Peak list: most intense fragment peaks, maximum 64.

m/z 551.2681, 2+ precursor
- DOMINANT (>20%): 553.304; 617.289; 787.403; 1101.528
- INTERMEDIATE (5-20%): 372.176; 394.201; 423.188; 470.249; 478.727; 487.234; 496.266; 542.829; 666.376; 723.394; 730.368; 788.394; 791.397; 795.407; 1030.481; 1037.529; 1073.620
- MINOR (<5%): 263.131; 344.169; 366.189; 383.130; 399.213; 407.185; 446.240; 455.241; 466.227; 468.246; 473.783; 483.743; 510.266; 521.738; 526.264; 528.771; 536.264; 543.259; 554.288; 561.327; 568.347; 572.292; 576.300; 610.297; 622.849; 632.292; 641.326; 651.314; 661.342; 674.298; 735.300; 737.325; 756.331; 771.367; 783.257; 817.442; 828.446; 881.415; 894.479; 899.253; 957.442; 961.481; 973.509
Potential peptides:
* AGWGIM[+15.9949]ASHR	0.99
Modified residues: oxidation on M6
Bond coverage: 7 of 9
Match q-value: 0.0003
Observed mass: 1100.522 Da
Stretches of unproven order: S8-R10
Explained peaks: {"y_3": 399.213, "y_4": 470.249, "y_5": 617.289, "y_6": 730.368, "y_7": 787.403, "y_7^2": 394.201, "y_8^2": 487.234, "y_9": 1030.481, "b_4": 372.176, "b_6": 632.292, "y_6-CH4SO": 666.376, "y_7-CH4SO": 723.394, "y_8-CH4SO^2": 455.241, "y_8-NH3^2": 478.727, "prec": 1101.528}

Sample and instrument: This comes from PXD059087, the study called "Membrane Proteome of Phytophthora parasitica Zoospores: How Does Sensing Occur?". The sample was prepared from Phytophthora nicotianae. Conditions of this sample: material: zoospore flagella membrane fraction; time: zoospore stage; medium: V8 liquid medium, then 2% water agar for 7 days, zoospores released in water; extract: membrane-enriched (Mem-PER), SDS-PAGE gel band in-gel tryptic digest. The sample was digested using trypsin. Spectrometer: timsTOF Pro.